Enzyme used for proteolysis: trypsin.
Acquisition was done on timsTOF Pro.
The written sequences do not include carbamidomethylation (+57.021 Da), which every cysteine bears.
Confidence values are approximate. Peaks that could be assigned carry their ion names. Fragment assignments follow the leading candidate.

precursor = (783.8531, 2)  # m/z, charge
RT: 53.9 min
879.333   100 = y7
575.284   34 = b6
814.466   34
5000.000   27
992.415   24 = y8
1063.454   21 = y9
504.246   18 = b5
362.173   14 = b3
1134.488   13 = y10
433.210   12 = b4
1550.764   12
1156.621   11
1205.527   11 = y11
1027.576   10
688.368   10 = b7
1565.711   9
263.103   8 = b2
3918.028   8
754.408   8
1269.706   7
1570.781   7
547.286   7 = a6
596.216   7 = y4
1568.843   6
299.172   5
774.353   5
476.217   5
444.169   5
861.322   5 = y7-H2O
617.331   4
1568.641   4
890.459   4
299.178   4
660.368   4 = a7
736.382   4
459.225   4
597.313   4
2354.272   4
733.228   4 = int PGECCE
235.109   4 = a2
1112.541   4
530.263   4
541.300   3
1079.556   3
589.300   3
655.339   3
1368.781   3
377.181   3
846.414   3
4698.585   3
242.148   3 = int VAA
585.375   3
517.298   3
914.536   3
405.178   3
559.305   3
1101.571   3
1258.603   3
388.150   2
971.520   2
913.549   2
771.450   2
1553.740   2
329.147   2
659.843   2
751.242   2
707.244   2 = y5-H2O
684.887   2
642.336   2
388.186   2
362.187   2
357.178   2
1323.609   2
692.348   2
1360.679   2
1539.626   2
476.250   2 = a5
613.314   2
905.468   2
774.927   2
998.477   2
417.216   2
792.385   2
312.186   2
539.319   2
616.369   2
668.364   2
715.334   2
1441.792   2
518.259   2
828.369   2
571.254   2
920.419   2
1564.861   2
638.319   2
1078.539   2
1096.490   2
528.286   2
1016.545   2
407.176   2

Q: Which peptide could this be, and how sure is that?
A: {"DFVAAALPGECCEK": "confident, 99%"}

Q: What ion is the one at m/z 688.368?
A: m/z 688.368, ion b7, the first 7 residues (DFVAAAL), charge 1+.